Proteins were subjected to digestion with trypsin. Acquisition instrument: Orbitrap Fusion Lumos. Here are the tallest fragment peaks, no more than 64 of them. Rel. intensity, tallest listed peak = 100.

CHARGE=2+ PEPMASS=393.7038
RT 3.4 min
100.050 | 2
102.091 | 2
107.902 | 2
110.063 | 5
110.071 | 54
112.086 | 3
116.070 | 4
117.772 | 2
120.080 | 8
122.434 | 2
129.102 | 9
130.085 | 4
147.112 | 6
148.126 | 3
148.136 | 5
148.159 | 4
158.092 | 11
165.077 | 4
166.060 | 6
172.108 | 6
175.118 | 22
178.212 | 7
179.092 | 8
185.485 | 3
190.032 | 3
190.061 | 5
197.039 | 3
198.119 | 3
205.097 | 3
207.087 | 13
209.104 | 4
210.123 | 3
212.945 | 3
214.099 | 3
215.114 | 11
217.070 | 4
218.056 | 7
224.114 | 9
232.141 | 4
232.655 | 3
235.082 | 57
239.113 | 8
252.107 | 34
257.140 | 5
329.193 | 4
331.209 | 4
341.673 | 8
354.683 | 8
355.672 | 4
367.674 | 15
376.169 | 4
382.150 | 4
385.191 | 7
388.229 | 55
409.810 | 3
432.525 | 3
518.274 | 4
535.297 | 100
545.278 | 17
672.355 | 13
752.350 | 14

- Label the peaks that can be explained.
  * 175.12 = y(1) +R
* 232.14 = y(2) +G
* 331.21 = y(3) +V
* 388.23 = y(4) +G
* 535.30 = y(5) +F
* 672.36 = y(6) +H
* 252.11 = b(2) +NH
* 158.09 = y(1)-17
* 215.11 = y(2)-17
* 518.27 = y(5)-17
* 235.08 = b(2)-17
* 382.15 = b(3)-17
* 224.11 = a(2)
* 385.19 = prec-17^2+
* 205.10 = int(FG)
* 110.07 = imm(H)
* 112.09 = imm(R-17)
* 120.08 = imm(F)

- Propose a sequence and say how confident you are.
  NHFGVGR
Probability correct: 99%
Next best: none

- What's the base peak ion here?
  The annotation at m/z 535.297 is y(5), which stands for the last 5 residues (FGVGR), charge 1+.

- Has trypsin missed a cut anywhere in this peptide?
  No site was missed.

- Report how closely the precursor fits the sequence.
  Calc. m/z 393.7039, error -0.3 ppm.

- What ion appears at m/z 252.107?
  The annotation at m/z 252.107 is b(2), which stands for the first 2 residues (NH), charge 1+.